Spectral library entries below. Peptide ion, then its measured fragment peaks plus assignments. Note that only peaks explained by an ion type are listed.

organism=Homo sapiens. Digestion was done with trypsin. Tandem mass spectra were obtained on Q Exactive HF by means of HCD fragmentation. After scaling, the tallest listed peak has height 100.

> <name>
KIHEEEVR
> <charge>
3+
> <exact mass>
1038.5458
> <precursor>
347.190
Peak m/z & RelativeIntensity & Annotation \\
84.08 & 100.00 & K-NH3 immonium \\
110.07 & 36.52 & H immonium \\
102.06 & 29.61 & E immonium \\
399.69 & 27.59 & y6(2+) \\
175.12 & 26.42 & y1 \\
274.19 & 25.17 & y2 \\
86.10 & 20.30 & L/I immonium \\
84.05 & 15.59 & E-H2O immonium \\
661.31 & 12.88 & y5 \\
403.23 & 12.84 & y3 \\
532.27 & 10.94 & y4 \\
341.51 & 10.10 & precursor-NH3(3+) \\
362.22 & 7.96 & b3-NH3 \\
456.23 & 6.89 & y7(2+) \\
158.09 & 5.56 & y1-NH3 \\
181.61 & 5.36 & b3-NH3(2+) \\
447.23 & 5.29 & y7-H2O(2+) \\
643.30 & 4.71 & y5-H2O \\
514.26 & 4.44 & y4-H2O \\
257.16 & 3.92 & y2-NH3 \\
385.22 & 3.63 & y3-H2O \\
390.69 & 3.46 & y6-H2O(2+) \\
112.09 & 2.94 & R-NH3 immonium \\
How sure: 0.99

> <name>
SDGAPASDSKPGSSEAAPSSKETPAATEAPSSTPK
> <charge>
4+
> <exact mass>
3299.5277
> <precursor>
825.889
Peak m/z & RelativeIntensity & Annotation \\
260.09 & 100.00 & b3 \\
990.81 & 66.26 & y31(3+) \\
616.33 & 51.22 & y6 \\
1156.58 & 49.66 & y12 \\
893.44 & 35.89 & y18(2+) \\
1193.07 & 35.30 & y25(2+) \\
303.13 & 33.74 & a4 \\
586.28 & 32.06 & int(PASDSK) \\
687.37 & 30.59 & y7 \\
331.12 & 30.35 & b4 \\
917.45 & 25.51 & y9 \\
371.15 & 20.45 & int(PASD) \\
244.16 & 20.13 & y2 \\
816.41 & 19.95 & y8 \\
1257.63 & 13.90 & y13 \\
630.31 & 13.66 & int(PSSKET) \\
1386.67 & 12.76 & y14 \\
578.80 & 12.05 & y12(2+) \\
256.13 & 10.86 & int(PAS) \\
1059.52 & 10.86 & y11 \\
988.49 & 10.84 & y10 \\
958.45 & 10.63 & y30(3+) \\
458.19 & 10.17 & int(PASDS) \\
313.11 & 9.90 & b4-H2O \\
934.78 & 8.11 & y29(3+) \\
884.94 & 7.10 & y18-NH3(2+) \\
970.47 & 4.70 & y10-H2O \\
928.96 & 4.58 & y19(2+) \\
629.31 & 4.07 & y13(2+) \\
How sure: 0.99

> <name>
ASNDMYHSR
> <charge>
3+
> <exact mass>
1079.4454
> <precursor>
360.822
Peak m/z & RelativeIntensity & Annotation \\
175.12 & 100.00 & y1 \\
562.27 & 96.37 & y4 \\
399.21 & 93.58 & y3 \\
131.08 & 65.70 & a2 \\
110.07 & 65.56 & H immonium \\
262.15 & 65.02 & y2 \\
136.08 & 48.48 & Y immonium \\
693.31 & 40.54 & y5 \\
87.06 & 36.55 & N immonium \\
104.05 & 35.74 & M immonium \\
317.11 & 35.28 & int(SND) \\
159.08 & 31.75 & b2 \\
88.04 & 29.20 & D immonium \\
808.34 & 25.94 & y6 \\
112.09 & 22.02 & R-NH3 immonium \\
404.67 & 21.04 & y6(2+) \\
200.11 & 20.24 & y3(2+) \\
281.64 & 18.01 & y4(2+) \\
453.18 & 17.71 & y7-NH3(2+) \\
347.16 & 17.11 & y5(2+) \\
444.67 & 12.91 & b8-H2O(2+) \\
How sure: 0.99

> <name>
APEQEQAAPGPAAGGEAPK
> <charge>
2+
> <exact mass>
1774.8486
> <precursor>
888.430
Peak m/z & RelativeIntensity & Annotation \\
951.49 & 100.00 & y11 \\
1022.53 & 26.71 & y12 \\
244.16 & 15.11 & y2 \\
1093.56 & 14.38 & y13 \\
825.38 & 14.12 & b8 \\
355.16 & 12.00 & int(PEQ) \\
555.24 & 11.74 & b5 \\
754.34 & 10.96 & b7 \\
854.44 & 10.63 & y10 \\
612.26 & 10.58 & int(PEQEQ) \\
683.30 & 10.18 & b6 \\
484.21 & 8.09 & int(PEQE) \\
426.20 & 4.90 & b4 \\
315.20 & 4.45 & y3 \\
558.29 & 4.41 & y6 \\
1204.58 & 4.17 & y14-NH3 \\
258.11 & 3.87 & int(EQ) \\
394.21 & 3.63 & int(PGPAA) \\
1350.65 & 3.59 & y15 \\
141.10 & 3.39 & a2 \\
629.32 & 3.33 & y7 \\
227.10 & 2.64 & int(PE) \\
666.27 & 2.35 & b6-NH3 \\
169.10 & 2.03 & b2 \\
How sure: 0.99

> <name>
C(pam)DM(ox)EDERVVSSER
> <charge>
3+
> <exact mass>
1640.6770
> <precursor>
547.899
Peak m/z & RelativeIntensity & Annotation \\
481.25 & 100.00 & y8(2+) \\
644.81 & 70.72 & y11-CH4SO(2+) \\
175.12 & 43.96 & y1 \\
676.80 & 40.67 & y11(2+) \\
478.22 & 36.49 & y4 \\
734.32 & 31.09 & y12(2+) \\
147.06 & 22.83 & a1 \\
538.77 & 20.97 & y9(2+) \\
603.29 & 20.70 & y10(2+) \\
594.29 & 19.11 & y10-H2O(2+) \\
416.74 & 9.25 & y7(2+) \\
577.29 & 8.36 & y5 \\
290.08 & 6.77 & b2 \\
How sure: 0.99

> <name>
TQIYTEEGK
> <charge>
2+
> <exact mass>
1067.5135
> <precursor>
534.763
Peak m/z & RelativeIntensity & Annotation \\
84.08 & 100.00 & K-NH3 immonium \\
230.11 & 85.26 & b2 \\
74.06 & 70.17 & a1 \\
129.10 & 67.56 & y1-H2O \\
204.13 & 49.82 & y2 \\
86.10 & 46.41 & L/I immonium \\
84.04 & 42.10 & E-H2O immonium \\
147.11 & 37.20 & y1 \\
839.41 & 30.87 & y7 \\
136.08 & 30.78 & Y immonium \\
130.09 & 25.52 & y1-NH3 \\
102.06 & 24.06 & E immonium \\
563.27 & 22.86 & y5 \\
726.33 & 22.46 & y6 \\
101.07 & 22.03 & Q immonium \\
213.09 & 21.60 & b2-NH3 \\
186.12 & 17.48 & y2-H2O \\
333.18 & 16.03 & y3 \\
315.17 & 14.07 & y3-H2O \\
462.22 & 8.25 & y4 \\
212.10 & 7.19 & b2-H2O \\
202.12 & 6.86 & a2 \\
How sure: 0.99